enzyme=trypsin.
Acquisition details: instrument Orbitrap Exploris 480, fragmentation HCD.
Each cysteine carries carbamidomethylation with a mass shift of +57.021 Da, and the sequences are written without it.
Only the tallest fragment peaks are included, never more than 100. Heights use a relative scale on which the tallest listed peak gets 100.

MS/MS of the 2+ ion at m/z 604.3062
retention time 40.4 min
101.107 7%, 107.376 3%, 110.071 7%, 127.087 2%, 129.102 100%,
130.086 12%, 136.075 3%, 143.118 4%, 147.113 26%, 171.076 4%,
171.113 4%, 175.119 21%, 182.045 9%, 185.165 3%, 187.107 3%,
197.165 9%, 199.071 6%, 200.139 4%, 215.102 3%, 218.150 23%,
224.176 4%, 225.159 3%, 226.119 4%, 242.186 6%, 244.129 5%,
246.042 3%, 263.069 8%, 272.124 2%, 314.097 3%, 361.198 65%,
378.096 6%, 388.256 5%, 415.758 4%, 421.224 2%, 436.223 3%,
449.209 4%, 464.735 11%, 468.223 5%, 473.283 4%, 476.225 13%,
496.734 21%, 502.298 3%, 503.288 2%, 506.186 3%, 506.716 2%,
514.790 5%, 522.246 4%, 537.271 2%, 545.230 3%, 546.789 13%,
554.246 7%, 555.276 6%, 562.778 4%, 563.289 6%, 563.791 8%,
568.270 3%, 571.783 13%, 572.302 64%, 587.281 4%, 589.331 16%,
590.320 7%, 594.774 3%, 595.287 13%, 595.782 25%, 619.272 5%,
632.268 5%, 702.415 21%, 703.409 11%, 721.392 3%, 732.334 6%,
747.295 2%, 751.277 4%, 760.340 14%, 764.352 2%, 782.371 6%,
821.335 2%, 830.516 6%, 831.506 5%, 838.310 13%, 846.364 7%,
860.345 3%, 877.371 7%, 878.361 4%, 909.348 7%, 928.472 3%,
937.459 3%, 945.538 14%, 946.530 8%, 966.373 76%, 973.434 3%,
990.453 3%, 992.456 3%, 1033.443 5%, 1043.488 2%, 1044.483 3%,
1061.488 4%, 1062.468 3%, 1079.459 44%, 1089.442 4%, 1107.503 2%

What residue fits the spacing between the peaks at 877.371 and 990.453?
The residue mass of leucine or isoleucine (L/I) is 113.084, which matches the gap of 113.082.

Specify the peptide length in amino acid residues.
Number of residues: 11.

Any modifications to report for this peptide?
Yes, as follows: oxidation on M2.

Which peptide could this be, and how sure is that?
DM[Oxidation]DKLSNGLAK
Estimated probability: 0.90

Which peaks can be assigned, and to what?
101.107 = immonium K, 129.102 = y1-H2O, 130.086 = y1-NH3, 147.113 = y1, 199.071 = b2-CH4SO, 200.139 = y2-H2O, 218.150 = y2, 263.069 = b2, 314.097 = b3-CH4SO, 378.096 = b3, 388.256 = y4, 415.758 = y8++, 502.298 = y5, 506.186 = b4, 514.790 = y10-CH4SO++, 522.246 = b10-H2O++, 546.789 = y10++, 555.276 = b5-CH4SO, 572.302 = y6-NH3, 589.331 = y6, 619.272 = b5, 702.415 = y7, 830.516 = y8, 860.345 = b8-NH3, 877.371 = b8, 945.538 = y9, 973.434 = b9-NH3, 990.453 = b9, 1043.488 = b10-H2O, 1044.483 = b10-H2O isotope, 1061.488 = b10
Probable second peptide in the scan: KLGASCDWDR [z=2] - 175.119 = y1, 242.186 = b2, 476.225 = y3, 732.334 = b7, 751.277 = y5, 838.310 = y6, 909.348 = y7, 966.373 = y8, 1033.443 = b9, 1079.459 = y9